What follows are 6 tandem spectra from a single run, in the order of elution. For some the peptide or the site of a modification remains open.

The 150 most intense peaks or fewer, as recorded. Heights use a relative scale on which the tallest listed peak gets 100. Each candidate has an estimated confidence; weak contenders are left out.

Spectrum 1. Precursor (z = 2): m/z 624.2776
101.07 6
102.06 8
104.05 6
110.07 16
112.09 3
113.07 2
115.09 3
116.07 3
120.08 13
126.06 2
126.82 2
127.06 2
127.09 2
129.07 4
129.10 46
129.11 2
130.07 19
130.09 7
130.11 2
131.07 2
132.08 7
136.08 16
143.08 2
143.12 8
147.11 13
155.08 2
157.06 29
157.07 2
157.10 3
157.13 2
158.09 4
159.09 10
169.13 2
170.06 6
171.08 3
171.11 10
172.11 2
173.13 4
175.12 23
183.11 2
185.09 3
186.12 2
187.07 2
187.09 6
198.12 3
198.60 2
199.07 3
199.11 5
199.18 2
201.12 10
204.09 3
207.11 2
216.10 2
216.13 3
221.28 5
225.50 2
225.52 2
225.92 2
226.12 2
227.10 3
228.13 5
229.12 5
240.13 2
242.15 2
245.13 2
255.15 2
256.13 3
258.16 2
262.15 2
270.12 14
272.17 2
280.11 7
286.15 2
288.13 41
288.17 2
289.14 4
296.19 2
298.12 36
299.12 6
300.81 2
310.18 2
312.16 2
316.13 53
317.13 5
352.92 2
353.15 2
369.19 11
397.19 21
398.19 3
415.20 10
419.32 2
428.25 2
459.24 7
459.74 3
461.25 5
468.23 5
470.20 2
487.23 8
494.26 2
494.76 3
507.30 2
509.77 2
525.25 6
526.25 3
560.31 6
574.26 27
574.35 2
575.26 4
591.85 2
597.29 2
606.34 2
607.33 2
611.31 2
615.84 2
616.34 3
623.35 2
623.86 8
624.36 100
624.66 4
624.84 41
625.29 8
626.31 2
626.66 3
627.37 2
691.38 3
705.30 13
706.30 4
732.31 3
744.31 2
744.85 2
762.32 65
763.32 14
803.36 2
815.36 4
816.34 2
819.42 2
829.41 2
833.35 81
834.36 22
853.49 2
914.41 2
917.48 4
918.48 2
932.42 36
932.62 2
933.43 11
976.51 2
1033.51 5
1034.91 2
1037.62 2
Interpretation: no confident match

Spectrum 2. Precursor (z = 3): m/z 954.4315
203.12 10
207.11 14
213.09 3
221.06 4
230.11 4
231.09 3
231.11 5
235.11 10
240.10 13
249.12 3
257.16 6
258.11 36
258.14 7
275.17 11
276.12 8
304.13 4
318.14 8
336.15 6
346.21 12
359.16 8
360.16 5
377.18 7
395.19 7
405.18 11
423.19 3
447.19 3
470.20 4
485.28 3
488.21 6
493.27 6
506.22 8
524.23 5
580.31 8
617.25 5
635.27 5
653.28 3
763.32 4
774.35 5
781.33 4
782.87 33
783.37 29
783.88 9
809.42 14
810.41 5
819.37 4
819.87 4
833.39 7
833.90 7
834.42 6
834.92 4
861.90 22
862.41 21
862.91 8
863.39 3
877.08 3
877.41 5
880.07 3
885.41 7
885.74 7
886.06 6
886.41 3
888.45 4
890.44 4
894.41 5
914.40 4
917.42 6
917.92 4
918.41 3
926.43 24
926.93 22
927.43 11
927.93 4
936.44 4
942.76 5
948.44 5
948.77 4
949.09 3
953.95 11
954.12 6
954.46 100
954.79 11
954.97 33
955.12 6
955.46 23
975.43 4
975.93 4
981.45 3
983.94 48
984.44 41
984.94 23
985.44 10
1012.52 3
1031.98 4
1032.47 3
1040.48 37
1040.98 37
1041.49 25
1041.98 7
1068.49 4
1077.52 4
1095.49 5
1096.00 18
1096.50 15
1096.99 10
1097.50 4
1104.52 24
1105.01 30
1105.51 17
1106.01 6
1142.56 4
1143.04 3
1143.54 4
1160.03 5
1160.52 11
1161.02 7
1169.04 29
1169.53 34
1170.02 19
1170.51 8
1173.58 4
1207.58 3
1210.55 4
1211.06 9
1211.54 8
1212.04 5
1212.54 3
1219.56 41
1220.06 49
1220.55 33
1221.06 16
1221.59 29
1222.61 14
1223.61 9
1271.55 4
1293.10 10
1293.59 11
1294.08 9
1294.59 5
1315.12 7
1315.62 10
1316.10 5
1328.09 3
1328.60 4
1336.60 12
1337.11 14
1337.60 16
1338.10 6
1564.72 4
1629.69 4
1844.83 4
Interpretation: unassigned

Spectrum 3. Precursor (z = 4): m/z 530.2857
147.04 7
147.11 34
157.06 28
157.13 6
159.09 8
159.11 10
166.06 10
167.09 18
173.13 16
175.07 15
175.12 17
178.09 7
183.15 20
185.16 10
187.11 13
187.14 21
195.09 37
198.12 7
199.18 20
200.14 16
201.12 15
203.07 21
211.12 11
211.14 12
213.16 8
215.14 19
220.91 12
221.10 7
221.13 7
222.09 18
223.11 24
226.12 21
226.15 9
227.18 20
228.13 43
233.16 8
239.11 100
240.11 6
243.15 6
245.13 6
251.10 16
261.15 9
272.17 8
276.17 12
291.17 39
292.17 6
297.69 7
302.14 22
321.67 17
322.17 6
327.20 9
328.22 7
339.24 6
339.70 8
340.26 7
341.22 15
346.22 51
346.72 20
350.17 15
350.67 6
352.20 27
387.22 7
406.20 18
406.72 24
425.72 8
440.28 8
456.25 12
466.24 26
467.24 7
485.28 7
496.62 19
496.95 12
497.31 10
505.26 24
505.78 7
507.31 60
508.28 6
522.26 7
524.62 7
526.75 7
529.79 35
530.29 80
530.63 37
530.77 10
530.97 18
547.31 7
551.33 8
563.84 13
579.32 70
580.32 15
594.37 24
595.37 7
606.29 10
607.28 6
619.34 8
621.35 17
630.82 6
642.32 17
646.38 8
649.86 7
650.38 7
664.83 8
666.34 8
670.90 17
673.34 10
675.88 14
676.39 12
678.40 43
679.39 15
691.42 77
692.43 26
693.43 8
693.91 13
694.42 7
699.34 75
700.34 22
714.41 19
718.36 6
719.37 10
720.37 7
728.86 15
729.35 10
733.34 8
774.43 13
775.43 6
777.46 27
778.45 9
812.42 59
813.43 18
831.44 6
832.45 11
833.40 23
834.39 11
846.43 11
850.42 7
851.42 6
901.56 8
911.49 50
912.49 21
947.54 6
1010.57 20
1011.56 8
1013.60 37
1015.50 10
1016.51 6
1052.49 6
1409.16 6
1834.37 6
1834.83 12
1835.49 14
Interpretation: SDPKLPDDTTFPLPPPRPK (probable)
Explained intensity: 12%
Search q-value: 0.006
Protein: ADP-ribosylation factor-binding protein GGA1 (GGA1, Q9UJY5)
Fragment matches: 147.11 [y1], 175.07 [a2], 203.07 [b2], 226.15 [y2-H2O], 297.69 [y5++], 346.22 [y6++], 346.72 [y6++ iso1], 497.31 [y4], 526.75 [b10-H2O++], 594.37 [y5], 691.42 [y6], 692.43 [y6 iso1], 901.56 [y8], 1052.49 [b10-H2O]

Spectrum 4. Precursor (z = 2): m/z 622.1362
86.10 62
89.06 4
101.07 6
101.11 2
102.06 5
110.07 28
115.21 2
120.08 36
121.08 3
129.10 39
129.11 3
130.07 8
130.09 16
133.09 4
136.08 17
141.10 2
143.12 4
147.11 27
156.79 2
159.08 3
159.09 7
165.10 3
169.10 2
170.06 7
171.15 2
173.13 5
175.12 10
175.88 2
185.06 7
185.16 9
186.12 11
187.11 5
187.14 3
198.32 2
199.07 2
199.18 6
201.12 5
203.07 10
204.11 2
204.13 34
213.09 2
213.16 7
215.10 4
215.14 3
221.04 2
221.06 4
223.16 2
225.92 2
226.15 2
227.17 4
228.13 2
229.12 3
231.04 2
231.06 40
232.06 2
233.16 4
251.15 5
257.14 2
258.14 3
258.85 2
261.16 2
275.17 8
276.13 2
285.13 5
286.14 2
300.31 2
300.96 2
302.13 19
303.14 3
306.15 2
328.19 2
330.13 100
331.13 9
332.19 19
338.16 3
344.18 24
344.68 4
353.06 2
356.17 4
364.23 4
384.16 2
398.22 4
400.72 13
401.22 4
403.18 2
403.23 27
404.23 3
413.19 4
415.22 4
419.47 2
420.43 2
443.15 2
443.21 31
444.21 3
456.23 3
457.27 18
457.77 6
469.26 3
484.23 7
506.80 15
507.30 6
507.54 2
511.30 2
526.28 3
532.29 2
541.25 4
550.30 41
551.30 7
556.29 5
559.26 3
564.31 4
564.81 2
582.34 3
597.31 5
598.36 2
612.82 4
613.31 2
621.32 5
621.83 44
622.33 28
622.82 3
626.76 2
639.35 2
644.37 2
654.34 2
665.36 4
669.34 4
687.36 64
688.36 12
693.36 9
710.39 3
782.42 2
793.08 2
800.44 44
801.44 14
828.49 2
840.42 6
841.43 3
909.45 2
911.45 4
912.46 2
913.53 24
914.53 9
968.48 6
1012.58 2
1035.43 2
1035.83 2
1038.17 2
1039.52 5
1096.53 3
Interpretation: unknown

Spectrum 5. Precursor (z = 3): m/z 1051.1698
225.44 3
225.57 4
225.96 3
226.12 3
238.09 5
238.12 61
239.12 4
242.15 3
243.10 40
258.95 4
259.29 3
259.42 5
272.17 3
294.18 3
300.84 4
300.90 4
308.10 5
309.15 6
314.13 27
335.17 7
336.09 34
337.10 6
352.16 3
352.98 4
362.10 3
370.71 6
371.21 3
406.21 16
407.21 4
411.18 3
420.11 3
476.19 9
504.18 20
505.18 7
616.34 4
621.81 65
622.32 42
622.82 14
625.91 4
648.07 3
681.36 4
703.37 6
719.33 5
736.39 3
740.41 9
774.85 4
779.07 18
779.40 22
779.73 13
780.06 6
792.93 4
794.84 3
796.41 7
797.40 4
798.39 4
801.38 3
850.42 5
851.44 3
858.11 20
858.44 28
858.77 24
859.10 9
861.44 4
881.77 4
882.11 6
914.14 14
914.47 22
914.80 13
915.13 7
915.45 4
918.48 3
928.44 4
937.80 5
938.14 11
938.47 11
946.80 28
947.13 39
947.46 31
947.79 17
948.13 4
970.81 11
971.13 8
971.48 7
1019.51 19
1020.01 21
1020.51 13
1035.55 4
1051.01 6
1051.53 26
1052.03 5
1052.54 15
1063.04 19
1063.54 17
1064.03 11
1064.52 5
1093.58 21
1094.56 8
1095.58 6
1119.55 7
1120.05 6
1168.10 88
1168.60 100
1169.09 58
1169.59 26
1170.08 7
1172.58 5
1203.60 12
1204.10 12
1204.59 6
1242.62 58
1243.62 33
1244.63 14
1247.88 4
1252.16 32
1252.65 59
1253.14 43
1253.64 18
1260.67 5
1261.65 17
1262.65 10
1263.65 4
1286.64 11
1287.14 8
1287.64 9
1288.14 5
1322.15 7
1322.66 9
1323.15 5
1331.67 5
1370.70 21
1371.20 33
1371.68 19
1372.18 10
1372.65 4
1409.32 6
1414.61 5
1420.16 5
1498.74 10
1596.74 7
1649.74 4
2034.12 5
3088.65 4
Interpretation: unassigned

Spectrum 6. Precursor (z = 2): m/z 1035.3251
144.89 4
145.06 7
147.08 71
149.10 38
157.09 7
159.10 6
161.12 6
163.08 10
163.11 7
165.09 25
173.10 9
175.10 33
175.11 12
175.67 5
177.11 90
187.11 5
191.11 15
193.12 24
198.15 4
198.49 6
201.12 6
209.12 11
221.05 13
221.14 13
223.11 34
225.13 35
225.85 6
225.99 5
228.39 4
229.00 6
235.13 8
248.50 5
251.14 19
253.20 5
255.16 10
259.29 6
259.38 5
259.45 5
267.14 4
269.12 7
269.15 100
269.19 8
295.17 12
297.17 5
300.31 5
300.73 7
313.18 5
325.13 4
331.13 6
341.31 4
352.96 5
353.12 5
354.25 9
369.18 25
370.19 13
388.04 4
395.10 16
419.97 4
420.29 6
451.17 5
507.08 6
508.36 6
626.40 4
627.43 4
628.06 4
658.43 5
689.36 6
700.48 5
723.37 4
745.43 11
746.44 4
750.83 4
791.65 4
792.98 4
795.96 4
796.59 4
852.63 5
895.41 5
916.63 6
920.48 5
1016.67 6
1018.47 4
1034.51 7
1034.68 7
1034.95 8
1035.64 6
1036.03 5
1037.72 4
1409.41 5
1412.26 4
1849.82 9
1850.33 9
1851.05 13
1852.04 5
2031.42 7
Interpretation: none found

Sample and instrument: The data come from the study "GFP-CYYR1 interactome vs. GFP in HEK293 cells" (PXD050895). Biological source: Homo sapiens. Enzymatic digestion was performed using trypsin. The spectra come from Q Exactive HF-X, and fragmentation was by HCD.